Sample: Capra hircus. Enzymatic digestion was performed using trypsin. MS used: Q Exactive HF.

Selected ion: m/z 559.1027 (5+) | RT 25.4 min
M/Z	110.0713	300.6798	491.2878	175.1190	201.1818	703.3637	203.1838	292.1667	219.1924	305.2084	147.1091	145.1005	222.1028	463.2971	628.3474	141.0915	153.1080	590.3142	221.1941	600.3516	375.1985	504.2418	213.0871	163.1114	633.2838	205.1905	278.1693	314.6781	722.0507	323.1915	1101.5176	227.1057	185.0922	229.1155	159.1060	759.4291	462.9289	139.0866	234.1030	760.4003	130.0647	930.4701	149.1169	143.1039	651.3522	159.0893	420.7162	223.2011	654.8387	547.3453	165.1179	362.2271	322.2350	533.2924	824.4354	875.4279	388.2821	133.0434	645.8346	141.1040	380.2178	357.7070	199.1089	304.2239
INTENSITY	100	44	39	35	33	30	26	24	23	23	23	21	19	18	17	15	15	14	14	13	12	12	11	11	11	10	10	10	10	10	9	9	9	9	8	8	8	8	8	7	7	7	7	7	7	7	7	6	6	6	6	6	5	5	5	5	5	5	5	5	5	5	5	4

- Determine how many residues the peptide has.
  A total of 15 residues.

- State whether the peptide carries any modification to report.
  Yes - an iTRAQ 8-plex tag on the N-terminus, an iTRAQ 8-plex tag on K5 and an iTRAQ 8-plex tag on K10.

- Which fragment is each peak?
  110.0713	imm. H
159.0893	imm. W
175.1190	y(1)
185.0922	int(PD-28)
213.0871	int(PD)
314.6781	b(2)^2
375.1985	y(3)
420.7162	b(4)^2
462.9289	b(6)^3
463.2971	a(1)
491.2878	b(1)
504.2418	y(4)
533.2924	y(6)^2
547.3453	int(K[iTRAQ8plex]N)
590.3142	y(7)^2
600.3516	a(2)
628.3474	b(2)
633.2838	y(5)
645.8346	y(8)-18^2
651.3522	y(11)^3
654.8387	y(8)^2
703.3637	y(9)^2
722.0507	y(13)^3
759.4291	int(PDK[iTRAQ8plex]N)

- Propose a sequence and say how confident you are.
  [iTRAQ8plex]-WHPDK[iTRAQ8plex]NPENK[iTRAQ8plex]EEAER - 99%